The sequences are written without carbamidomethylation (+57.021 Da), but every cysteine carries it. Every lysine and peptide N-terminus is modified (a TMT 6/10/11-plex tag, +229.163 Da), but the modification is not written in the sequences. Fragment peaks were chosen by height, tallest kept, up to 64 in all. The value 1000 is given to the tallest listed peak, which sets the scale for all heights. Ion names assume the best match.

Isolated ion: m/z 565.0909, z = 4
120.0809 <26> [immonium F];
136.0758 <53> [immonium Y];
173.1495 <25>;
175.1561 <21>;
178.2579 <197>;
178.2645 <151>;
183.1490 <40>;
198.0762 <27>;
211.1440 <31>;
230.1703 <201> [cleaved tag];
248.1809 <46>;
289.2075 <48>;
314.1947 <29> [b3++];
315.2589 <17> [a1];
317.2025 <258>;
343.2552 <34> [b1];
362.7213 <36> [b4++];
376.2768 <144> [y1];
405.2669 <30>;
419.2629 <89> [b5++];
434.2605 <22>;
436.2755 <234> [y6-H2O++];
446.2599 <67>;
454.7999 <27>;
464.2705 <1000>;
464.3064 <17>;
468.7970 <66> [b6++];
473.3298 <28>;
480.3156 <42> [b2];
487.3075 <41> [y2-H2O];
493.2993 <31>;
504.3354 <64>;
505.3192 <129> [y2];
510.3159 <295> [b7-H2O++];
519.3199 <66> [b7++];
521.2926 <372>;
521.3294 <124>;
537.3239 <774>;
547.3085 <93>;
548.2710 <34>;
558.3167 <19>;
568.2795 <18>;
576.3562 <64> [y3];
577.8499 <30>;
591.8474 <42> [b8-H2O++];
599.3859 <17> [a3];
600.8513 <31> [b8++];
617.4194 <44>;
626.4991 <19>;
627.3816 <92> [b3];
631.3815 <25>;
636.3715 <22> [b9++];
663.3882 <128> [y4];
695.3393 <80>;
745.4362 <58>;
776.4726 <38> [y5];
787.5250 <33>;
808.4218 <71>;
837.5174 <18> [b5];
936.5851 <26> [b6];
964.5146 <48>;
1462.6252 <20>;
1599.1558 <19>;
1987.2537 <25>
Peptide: IHFPLVTYAPIISAEK
Confidence in the match: near certain, 99%
Competing matches: none in contention
Modifications: only the fixed ones
Chemical formula: C103[13C]8H175N21[15N]2O26
Theoretical neutral mass: 2256.3288 Da
Share of listed intensity explained: 33%
Protein: Tubulin alpha chain (Tuba8, G3HQ80)
Protein positions: 265-280
Precursor neutral mass: 2256.334 Da
Order not fixed by the main ion series: P10-I11
Further peaks fit a co-eluting peptide: GCTFLVGLIQK (3+), giving y2 504.3354, b3 548.2710, y3 617.4194, b4 695.3393, y5 787.5250, b5 808.4218, b7 964.5146

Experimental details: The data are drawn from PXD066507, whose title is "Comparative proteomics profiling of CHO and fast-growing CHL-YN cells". Sample source (organism): Cricetulus griseus. The sample: tmt channels: CHO-K1-IgG cells, CHL-YN-IgG cells, lung tissue (triplicates); fraction: 23. Proteins were subjected to digestion with trypsin. Fragmentation was carried out by HCD, with Orbitrap Fusion Lumos as the instrument.